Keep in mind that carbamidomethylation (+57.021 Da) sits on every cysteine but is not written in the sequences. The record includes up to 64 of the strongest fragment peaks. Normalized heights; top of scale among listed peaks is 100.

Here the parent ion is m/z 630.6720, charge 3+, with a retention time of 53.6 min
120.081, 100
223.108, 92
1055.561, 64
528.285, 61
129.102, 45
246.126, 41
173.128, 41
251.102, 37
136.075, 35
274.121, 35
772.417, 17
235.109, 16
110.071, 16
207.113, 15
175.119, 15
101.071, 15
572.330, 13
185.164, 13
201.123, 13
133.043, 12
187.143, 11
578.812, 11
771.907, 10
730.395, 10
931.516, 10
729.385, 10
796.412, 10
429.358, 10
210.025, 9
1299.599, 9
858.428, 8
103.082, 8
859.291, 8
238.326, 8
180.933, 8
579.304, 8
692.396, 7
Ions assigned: 175.119 y1, 572.330 y4, 1055.561 y8, 528.285 y8²⁺, 578.812 y9²⁺, 771.907 y12²⁺, 235.109 b2, 207.113 a2, 110.071 imm. H, 120.081 imm. F, 133.043 imm. C(cam)
Suggested sequence: FSLCILTPEKEHFIR
Confidence: 0.90
Mods: only the fixed ones
Chemical formula: C87H136N22O23S
Precursor mass error: +3.8 ppm
Intensity explained: 39%
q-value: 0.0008
Source protein: Myosin phosphatase Rho-interacting protein (MPRIP, Q6WCQ1)
Protein positions: 117-131
Organism: Homo sapiens

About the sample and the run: Taxon: Homo sapiens. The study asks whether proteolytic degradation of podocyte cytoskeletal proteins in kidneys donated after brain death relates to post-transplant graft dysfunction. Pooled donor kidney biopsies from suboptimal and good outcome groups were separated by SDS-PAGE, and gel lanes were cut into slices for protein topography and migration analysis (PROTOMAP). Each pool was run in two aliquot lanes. The sample: run type: fraction series; material: kidney cortex biopsy, pooled; fraction: gel slice 06. The peptides result from digestion with trypsin. Mass spectrometer: Q Exactive HF.